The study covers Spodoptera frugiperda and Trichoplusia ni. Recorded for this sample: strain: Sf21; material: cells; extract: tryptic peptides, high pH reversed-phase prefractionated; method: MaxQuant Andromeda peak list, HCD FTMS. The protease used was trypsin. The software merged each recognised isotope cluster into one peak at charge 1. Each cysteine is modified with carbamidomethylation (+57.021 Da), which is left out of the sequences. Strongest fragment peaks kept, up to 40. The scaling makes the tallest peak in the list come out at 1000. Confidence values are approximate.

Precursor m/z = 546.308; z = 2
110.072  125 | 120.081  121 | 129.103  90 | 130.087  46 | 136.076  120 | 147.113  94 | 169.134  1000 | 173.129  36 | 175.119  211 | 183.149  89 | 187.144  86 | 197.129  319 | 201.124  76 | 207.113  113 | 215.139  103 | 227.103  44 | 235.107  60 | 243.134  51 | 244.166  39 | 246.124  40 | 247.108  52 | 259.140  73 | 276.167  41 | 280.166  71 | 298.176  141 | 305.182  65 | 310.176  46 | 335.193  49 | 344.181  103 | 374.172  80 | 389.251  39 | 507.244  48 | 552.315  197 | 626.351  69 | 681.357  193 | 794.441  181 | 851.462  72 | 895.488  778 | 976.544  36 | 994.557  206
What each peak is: 175.119 y1 +R, 276.167 y2 +T, 389.251 y3 +I, 552.315 y4 +Y, 681.357 y5 +E, 794.441 y6 +L, 895.488 y7 +T, 994.557 y8 +V, 197.129 b2 +PV, 298.176 b3 +T, 259.140 y2-NH3, 976.544 y8-H2O, 280.166 b3-H2O, 169.134 a2, 173.129 int(VT-CO), 187.144 int(TL-CO), 201.124 int(VT), 215.139 int(TL), 243.134 int(LE), 344.181 int(TLE), 507.244 int(TLEY), 136.076 immonium Y
Rank 1: PVTLEYITR
Conf.: 0.50
Lower-ranked matches: PVTIEYITR (0.50)
Observed mass: 1090.601 Da